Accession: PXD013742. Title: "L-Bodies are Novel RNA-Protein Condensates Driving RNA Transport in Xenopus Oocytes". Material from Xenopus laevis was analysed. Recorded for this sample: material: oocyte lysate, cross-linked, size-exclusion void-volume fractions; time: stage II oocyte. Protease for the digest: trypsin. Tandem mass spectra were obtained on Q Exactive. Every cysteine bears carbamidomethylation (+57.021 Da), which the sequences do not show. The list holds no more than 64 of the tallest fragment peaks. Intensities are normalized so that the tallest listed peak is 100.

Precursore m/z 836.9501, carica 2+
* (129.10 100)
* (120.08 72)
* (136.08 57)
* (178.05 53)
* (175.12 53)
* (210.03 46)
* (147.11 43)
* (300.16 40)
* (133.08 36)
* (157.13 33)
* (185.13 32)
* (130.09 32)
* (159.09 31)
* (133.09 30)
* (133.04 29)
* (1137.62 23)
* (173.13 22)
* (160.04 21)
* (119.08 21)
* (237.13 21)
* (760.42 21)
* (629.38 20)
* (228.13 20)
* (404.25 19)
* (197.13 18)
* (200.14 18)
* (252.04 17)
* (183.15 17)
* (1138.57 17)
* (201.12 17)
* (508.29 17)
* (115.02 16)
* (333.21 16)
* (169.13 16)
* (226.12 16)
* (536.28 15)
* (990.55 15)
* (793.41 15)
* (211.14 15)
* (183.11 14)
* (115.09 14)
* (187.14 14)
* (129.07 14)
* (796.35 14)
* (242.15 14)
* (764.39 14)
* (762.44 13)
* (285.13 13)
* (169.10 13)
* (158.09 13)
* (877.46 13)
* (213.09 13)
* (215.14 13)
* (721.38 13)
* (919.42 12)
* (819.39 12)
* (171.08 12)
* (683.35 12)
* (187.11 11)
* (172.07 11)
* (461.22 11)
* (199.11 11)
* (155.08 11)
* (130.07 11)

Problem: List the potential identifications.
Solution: ALDVHFLDSGTIASVK
Conf.: firm, 99%
Could also be: none close

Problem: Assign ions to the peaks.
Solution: y1 = 147.11, y3 = 333.21, y4 = 404.25, y8 = 762.44, y9 = 877.46, y10 = 990.55, y11 = 1137.62, b2 = 185.13, b3 = 300.16, b5 = 536.28, b6 = 683.35, y1-H2O = 129.10, y1-NH3 = 130.09, a2 = 157.13, a5 = 508.29, imm. F = 120.08

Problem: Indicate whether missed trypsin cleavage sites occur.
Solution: The peptide contains none.

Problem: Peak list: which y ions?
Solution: y1, y3, y4, y8, y9, y10 and y11.